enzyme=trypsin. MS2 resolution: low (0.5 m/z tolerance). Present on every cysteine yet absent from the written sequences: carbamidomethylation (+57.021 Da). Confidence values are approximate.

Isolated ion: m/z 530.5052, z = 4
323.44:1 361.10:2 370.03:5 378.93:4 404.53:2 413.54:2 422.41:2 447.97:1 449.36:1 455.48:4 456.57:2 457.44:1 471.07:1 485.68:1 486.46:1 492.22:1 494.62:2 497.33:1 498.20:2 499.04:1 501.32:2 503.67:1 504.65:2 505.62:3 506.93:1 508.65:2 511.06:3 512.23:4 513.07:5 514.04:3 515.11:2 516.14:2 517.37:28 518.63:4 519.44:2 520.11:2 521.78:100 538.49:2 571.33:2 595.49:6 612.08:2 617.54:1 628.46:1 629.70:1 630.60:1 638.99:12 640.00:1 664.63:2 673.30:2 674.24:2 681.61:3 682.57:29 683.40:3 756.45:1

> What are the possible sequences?
LREGDGQSSNSSVQTTTHSK
Probability correct: 0.99
Competing matches: none in contention

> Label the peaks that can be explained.
674.24: y_6 | 595.49: y_11^2 | 638.99: y_12^2 +S | 682.57: y_13^2 +S | 517.37: y_15^3 +GQ | 571.33: b_5